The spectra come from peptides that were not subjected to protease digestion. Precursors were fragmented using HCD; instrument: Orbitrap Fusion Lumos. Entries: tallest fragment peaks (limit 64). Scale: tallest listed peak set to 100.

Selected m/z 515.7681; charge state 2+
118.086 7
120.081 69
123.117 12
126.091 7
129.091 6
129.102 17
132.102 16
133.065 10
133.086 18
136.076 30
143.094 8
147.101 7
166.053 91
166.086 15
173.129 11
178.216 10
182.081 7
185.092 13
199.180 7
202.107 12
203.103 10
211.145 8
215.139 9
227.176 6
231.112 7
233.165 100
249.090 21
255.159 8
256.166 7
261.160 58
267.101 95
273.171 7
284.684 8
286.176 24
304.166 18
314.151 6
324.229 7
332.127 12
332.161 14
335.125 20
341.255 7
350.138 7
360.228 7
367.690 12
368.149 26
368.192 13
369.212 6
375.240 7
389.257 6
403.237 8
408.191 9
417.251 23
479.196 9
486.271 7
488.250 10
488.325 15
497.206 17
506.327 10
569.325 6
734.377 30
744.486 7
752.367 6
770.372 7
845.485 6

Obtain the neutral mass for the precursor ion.
It is 1029.522 Da, since (m/z − 1.00728) × 2 gives that value.

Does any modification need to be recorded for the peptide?
Yes, the following: oxidation on M9.

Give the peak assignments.
y(1) +M(ox) (166.053); y(2) +T (267.101); y(3) +T (368.149); y(7) (770.372); b(2) +FL (261.160); b(3) +V (360.228); b(4) +G (417.251); y(2)-CH4SO (203.103); y(2)-H2O (249.090); y(3)-H2O (350.138); y(4)-H2O (497.206); y(7)-H2O (752.367); a(2) (233.165); a(4) (389.257); int(VGV) (256.166); int(GVF) (304.166); int(VGVF) (403.237); Imm-F (120.081)

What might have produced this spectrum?
FLVGVFTTM(ox) (99%)

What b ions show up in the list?
b2, b3 and b4.

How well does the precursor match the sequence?
By calculation the m/z is 515.7675, which means an error of +1.1 ppm.